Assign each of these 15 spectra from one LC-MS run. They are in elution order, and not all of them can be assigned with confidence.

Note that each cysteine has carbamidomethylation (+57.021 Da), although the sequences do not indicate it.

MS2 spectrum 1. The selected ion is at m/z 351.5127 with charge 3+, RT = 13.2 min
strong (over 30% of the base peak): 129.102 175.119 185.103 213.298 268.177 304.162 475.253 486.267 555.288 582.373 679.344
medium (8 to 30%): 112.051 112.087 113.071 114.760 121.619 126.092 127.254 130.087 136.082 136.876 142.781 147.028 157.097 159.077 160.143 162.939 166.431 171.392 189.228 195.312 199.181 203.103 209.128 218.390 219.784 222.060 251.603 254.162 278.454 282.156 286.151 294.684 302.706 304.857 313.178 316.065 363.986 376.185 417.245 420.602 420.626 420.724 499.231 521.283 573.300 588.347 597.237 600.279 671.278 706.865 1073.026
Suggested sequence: KRPSS(ph)LER
Confidence: fairly high, 90%
Alternative assignments: KRPS(ph)SLER (very low, 5%)
Localization is not certain.
PTMs: phosphorylation on S5 | Intensity explained: 30% | Backbone bonds with an ion: 4 of 7
Peaks accounted for, assuming the first: 175.119: y1, 304.162: y2, 417.245: y3, 209.128: y3^2, 671.278: y5, 286.151: y2-H2O, 486.267: y4-H3PO4, 573.300: y5-H3PO4, 268.177: b2-NH3, 112.087: imm R-NH3

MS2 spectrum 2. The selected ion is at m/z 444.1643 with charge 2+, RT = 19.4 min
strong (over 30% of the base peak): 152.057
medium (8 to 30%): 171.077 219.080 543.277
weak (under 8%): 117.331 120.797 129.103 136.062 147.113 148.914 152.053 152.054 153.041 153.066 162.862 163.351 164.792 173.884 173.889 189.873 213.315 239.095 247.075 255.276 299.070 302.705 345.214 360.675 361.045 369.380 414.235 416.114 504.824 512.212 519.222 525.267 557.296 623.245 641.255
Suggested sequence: DMES(ph)PTK
Confidence: high, 98%
PTMs: phosphorylation on S4 | Intensity explained: 20% | Backbone bonds with an ion: 4 of 6
Peaks accounted for: 147.113: y1, 345.214: y3, 512.212: y4, 641.255: y5, 247.075: b2, 129.103: y1-H2O, 414.235: y4-H3PO4, 543.277: y5-H3PO4, 623.245: y5-H2O, 219.080: a2

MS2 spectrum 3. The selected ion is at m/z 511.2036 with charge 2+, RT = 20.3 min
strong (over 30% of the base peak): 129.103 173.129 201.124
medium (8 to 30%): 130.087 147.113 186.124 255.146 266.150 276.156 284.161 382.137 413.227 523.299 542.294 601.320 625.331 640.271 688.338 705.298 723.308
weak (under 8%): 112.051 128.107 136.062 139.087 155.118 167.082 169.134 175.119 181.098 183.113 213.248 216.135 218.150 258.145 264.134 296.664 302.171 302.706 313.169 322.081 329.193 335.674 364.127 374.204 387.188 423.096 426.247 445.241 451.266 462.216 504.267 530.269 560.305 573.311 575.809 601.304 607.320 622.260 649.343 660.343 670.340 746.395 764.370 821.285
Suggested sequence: TVT(ph)PAS(ph)SAK
Confidence: medium, 65%
Alternative assignments: TVT(ph)PASS(ph)AK (very low, 35%)
Localization is not certain.
Peaks accounted for, assuming the first: 147.113: y1, 218.150: y2, 640.271: y6, 821.285: y7, 201.124: b2, 382.137: b3, 129.103: y1-H2O, 130.087: y1-NH3, 374.204: y4-H3PO4, 445.241: y5-H3PO4, 542.294: y6-H3PO4, 622.260: y6-H2O, 723.308: y7-H3PO4, 183.113: b2-H2O, 284.161: b3-H3PO4, 364.127: b3-H2O, 173.129: a2, 462.216: precursor-H3PO4^2

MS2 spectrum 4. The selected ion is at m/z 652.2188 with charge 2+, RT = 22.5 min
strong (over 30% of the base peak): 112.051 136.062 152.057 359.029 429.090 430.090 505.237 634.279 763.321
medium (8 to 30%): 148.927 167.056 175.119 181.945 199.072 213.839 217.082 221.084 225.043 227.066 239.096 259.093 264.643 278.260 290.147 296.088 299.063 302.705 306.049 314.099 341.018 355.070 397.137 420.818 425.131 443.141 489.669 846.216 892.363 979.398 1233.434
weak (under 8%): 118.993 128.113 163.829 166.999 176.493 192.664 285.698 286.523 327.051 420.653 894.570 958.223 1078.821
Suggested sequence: (ac)-S(ph)DSEEESQDR
Confidence: high, 98%
PTMs: acetylation on the N-terminus and phosphorylation on S1 | Intensity explained: 26% | Backbone bonds with an ion: 7 of 9
Peaks accounted for: 175.119: y1, 290.147: y2, 505.237: y4, 634.279: y5, 763.321: y6, 892.363: y7, 979.398: y8, 227.066: b2-H3PO4, 314.099: b3-H3PO4, 443.141: b4-H3PO4

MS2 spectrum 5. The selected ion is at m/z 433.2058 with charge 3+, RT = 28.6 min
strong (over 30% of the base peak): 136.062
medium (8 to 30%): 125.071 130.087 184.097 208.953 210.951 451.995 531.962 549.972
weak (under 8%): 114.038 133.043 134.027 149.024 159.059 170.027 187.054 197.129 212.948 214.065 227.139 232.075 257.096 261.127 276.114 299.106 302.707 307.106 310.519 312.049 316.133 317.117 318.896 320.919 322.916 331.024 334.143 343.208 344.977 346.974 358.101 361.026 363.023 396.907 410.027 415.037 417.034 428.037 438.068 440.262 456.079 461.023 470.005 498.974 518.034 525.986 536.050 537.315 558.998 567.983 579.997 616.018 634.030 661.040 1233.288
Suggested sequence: QLTNHS(ph)PPAPR
Confidence: fairly high, 85%
PTMs: phosphorylation on S6 | Intensity explained: 3% | Backbone bonds with an ion: 3 of 10
Peaks accounted for: 343.208: y3, 440.262: y4, 537.315: y5

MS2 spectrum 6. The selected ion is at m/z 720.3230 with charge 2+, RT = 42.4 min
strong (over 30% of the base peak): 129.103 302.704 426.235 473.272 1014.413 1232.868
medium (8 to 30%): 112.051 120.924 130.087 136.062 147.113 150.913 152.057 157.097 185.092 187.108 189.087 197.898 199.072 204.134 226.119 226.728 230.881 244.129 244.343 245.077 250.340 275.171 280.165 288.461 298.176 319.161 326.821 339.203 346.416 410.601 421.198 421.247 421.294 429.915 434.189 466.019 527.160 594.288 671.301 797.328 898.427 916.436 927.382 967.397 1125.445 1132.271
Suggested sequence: SPLQSAESS(ph)PTAGK
Confidence: medium, 65%
Alternative assignments: SPLQSAES(ph)SPTAGK (very low, 30%)
Localization is not certain.
Peaks accounted for, assuming the first: 147.113: y1, 204.134: y2, 275.171: y3, 473.272: y5, 927.382: y9, 1014.413: y10, 185.092: b2, 298.176: b3, 426.235: b4, 129.103: y1-H2O, 130.087: y1-NH3, 187.108: y2-NH3, 916.436: y10-H3PO4, 1125.445: y11-NH3, 280.165: b3-H2O, 157.097: a2, 339.203: int(PLQ)

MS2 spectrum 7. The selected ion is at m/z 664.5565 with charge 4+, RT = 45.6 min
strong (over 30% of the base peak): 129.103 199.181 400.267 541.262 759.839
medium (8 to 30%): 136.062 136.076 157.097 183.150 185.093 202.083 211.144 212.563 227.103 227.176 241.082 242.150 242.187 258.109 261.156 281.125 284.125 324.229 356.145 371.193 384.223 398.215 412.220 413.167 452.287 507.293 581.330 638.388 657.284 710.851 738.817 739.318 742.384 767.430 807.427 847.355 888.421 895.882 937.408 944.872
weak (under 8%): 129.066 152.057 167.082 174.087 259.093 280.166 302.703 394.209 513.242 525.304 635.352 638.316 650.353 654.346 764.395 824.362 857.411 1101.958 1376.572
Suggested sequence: GGSPIIQEPEEPSEHREESS(ph)PRK
Confidence: medium, 75%
Alternative assignments: GGSPIIQEPEEPS(ph)EHREESSPRK (very low, 10%); GGSPIIQEPEEPSEHREES(ph)SPRK (very low, 5%)
Localization is not certain.
Peaks accounted for, assuming the first: 400.267: y3, 759.839: y12^2, 824.362: y13^2, 937.408: y15^2, 202.083: b3, 412.220: b5, 525.304: b6, 129.103: y1-H2O, 710.851: y12-H3PO4^2, 888.421: y15-H3PO4^2, 281.125: b4-H2O, 394.209: b5-H2O, 507.293: b6-H2O, 635.352: b7-H2O, 764.395: b8-H2O, 174.087: a3, 384.223: a5, 324.229: int(PII), 356.145: int(EPE), 371.193: int(IQE), 452.287: int(PIIQ), 581.330: int(PIIQE)

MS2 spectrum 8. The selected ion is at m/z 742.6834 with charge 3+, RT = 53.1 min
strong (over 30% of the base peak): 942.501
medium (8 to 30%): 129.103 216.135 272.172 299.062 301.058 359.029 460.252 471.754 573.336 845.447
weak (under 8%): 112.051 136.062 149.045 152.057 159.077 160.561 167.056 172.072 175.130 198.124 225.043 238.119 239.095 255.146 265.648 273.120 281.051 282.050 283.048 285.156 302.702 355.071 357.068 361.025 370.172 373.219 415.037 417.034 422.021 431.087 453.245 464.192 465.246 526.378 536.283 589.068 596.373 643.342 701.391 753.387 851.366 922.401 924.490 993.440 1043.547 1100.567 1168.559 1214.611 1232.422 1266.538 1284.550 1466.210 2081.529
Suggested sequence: SKS(ph)PASTSSVNGTPGSQLSTPR
Confidence: medium, 70%
Alternative assignments: SKSPASTSS(ph)VNGTPGSQLSTPR (very low, 10%); SKSPAS(ph)TSSVNGTPGSQLSTPR (very low, 5%); SKSPASTS(ph)SVNGTPGSQLSTPR (very low, 5%)
Localization is not certain.
Peaks accounted for, assuming the first: 272.172: y2, 373.219: y3, 460.252: y4, 573.336: y5, 701.391: y6, 845.447: y8, 942.501: y9, 471.754: y9^2, 1043.547: y10, 1100.567: y11, 1214.611: y12, 216.135: b2, 1284.550: b13, 255.146: y2-NH3, 924.490: y9-H2O, 198.124: b2-H2O, 285.156: b3-H3PO4, 453.245: b5-H3PO4, 1266.538: b13-H2O, 159.077: int(AS), 172.072: int(NG), 273.120: int(NGT), 370.172: int(NGTP), 464.192: int(KS(ph)PA)

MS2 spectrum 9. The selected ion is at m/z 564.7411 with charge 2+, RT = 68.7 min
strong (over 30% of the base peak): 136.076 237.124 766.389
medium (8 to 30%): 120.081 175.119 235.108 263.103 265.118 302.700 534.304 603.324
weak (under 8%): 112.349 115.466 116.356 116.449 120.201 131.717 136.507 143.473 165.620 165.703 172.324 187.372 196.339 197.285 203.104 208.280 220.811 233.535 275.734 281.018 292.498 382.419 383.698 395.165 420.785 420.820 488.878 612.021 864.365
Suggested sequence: TYYS(ph)PVYR
Confidence: fairly high, 90%
PTMs: phosphorylation on S4 | Intensity explained: 57% | Backbone bonds with an ion: 3 of 7
Peaks accounted for: 175.119: y1, 534.304: y4, 864.365: y6, 265.118: b2, 603.324: y5-H3PO4, 766.389: y6-H3PO4, 383.698: y6-H3PO4^2, 237.124: a2, 136.076: imm Y

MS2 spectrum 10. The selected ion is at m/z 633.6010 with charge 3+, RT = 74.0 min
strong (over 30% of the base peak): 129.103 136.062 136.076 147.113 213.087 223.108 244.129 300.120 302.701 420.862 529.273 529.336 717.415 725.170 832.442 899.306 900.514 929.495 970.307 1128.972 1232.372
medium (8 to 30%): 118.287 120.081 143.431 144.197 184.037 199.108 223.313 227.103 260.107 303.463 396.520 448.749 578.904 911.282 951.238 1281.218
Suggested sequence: S(ph)HSS(ph)PSLNPDTSPITAK
Confidence: low, 60%
Alternative assignments: S(ph)HS(ph)SPSLNPDTSPITAK (very low, 15%); SHS(ph)S(ph)PSLNPDTSPITAK (very low, 10%); S(ph)HSSPS(ph)LNPDTSPITAK (very low, 5%)
Localization is not certain.
Peaks accounted for, assuming the first: 147.113: y1, 529.336: y5, 717.415: y7, 832.442: y8, 929.495: y9, 970.307: b8, 129.103: y1-H2O, 725.170: b6-H2O

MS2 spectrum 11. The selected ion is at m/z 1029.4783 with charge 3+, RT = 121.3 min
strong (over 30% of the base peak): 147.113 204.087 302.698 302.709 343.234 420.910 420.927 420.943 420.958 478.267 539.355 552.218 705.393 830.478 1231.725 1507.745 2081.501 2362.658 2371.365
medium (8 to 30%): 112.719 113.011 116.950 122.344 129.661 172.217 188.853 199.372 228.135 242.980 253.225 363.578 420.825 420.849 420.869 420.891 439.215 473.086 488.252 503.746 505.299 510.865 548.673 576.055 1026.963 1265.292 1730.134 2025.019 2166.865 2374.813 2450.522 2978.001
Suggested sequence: VQPPSPVPPGADVSDSSDDES(ph)IYQPVPVK
Confidence: very low, 25%
Alternative assignments: VQPPSPVPPGADVSDSS(ph)DDESIYQPVPVK (very low, 10%); VQPPSPVPPGADVSDS(ph)SDDESIYQPVPVK (very low, 10%); VQPPSPVPPGADVS(ph)DSSDDESIYQPVPVK (very low, 10%)
Localization is not certain.
Peaks accounted for, assuming the first: 147.113: y1, 343.234: y3, 539.355: y5, 830.478: y7, 228.135: b2, 705.393: b7, 478.267: int(PPSPV), 488.252: int(YQPV)

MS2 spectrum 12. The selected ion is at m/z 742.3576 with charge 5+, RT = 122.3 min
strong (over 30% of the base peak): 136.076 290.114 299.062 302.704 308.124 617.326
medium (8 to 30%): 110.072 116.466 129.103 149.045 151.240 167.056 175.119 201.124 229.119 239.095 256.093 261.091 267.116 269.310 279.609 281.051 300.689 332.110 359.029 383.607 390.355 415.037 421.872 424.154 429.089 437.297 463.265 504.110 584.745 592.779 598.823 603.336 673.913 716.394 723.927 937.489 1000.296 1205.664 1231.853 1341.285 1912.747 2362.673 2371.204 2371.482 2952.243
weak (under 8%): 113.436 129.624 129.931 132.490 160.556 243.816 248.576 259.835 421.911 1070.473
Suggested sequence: GSYMEVEDNRS(ph)QVETDDLILKPGVVHVIDVDR
Confidence: very low, 35%
Alternative assignments: GSYMEVEDNRSQVET(ph)DDLILKPGVVHVIDVDR (very low, 20%)
Localization is not certain.
Peaks accounted for, assuming the first: 175.119: y1, 617.326: y5, 716.394: y6, 1205.664: y11, 603.336: y11^2, 723.927: y13^2, 308.124: b3, 290.114: b3-H2O, 332.110: int(TDD), 424.154: int(YME), 110.072: imm H, 136.076: imm Y

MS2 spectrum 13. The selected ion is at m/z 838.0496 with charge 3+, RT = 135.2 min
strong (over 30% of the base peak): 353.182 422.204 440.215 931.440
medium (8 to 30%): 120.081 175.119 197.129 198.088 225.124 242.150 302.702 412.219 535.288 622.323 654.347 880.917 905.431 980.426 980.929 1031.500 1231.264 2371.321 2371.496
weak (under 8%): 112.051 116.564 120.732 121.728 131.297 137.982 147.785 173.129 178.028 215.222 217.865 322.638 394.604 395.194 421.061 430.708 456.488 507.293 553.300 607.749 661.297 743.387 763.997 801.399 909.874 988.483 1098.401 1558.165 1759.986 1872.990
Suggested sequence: (pyro)-QLQSLTCDLES(ph)LRGTNESLER
Confidence: medium, 80%
Alternative assignments: (pyro)-QLQSLTCDLESLRGTNES(ph)LER (very low, 5%)
Localization is not certain.
Peaks accounted for, assuming the first: 175.119: y1, 905.431: y8, 980.426: y16^2, 225.124: b2, 353.182: b3, 440.215: b4, 553.300: b5, 654.347: b6, 622.323: y11-H3PO4^2, 743.387: y13-H3PO4^2, 880.917: y15-H3PO4^2, 931.440: y16-H3PO4^2, 1031.500: y18-H3PO4^2, 422.204: b4-H2O, 535.288: b5-H2O, 197.129: a2, 412.219: a4, 242.150: int(LQ), 980.929: y16^2 iso1

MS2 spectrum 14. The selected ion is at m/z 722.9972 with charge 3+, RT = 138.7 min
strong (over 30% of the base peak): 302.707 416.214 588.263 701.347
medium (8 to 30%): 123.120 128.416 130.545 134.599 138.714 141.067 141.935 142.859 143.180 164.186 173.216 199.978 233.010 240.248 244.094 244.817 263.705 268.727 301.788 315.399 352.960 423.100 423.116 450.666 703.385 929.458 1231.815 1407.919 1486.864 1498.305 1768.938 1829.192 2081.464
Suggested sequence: SSSS(ph)PELQTLQDILGDPGDK
Confidence: very low, 15%
Alternative assignments: SSSSPELQT(ph)LQDILGDPGDK (very low, 15%); S(ph)SSSPELQTLQDILGDPGDK (very low, 10%); SSS(ph)SPELQTLQDILGDPGDK (very low, 10%)
Localization is not certain.
Peaks accounted for, assuming the first: 416.214: y4, 588.263: y6, 701.347: y7, 929.458: y9, 244.094: b3-H2O

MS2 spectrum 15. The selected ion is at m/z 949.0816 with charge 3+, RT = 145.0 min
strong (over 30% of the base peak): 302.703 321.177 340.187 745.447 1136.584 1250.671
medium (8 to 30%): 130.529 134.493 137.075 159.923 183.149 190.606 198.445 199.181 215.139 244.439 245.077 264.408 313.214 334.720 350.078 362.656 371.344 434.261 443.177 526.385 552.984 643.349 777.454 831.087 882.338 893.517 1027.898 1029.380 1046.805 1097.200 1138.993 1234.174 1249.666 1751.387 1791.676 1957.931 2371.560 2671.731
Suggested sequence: ETETFSDS(ph)S(ph)PIEIIDEFPTLISSK
Confidence: very low, 15%
Alternative assignments: ETET(ph)FSDSS(ph)PIEIIDEFPTLISSK (very low, 10%); ET(ph)ETFSDSS(ph)PIEIIDEFPTLISSK (very low, 10%); ETETFS(ph)DSS(ph)PIEIIDEFPTLISSK (very low, 10%)
Localization is not certain.
Peaks accounted for, assuming the first: 321.177: y3, 434.261: y4, 745.447: y7, 1136.584: y10, 1249.666: y11, 443.177: b4-H2O, 340.187: int(PIE)

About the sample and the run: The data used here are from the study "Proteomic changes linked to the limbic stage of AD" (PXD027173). The biological material was derived from Homo sapiens. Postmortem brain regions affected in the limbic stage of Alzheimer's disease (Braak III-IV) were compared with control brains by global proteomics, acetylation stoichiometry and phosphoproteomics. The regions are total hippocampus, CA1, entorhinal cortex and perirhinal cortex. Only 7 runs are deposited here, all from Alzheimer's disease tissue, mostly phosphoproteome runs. The sample: material: brain tissue, CA1 field of hippocampus; clinical group: Alzheimer's disease (Braak stage III-IV); extract: Fe(III)-IMAC phosphopeptide enrichment. Proteins were proteolysed with trypsin. Mass spectrometer Q Exactive HF, fragmentation HCD.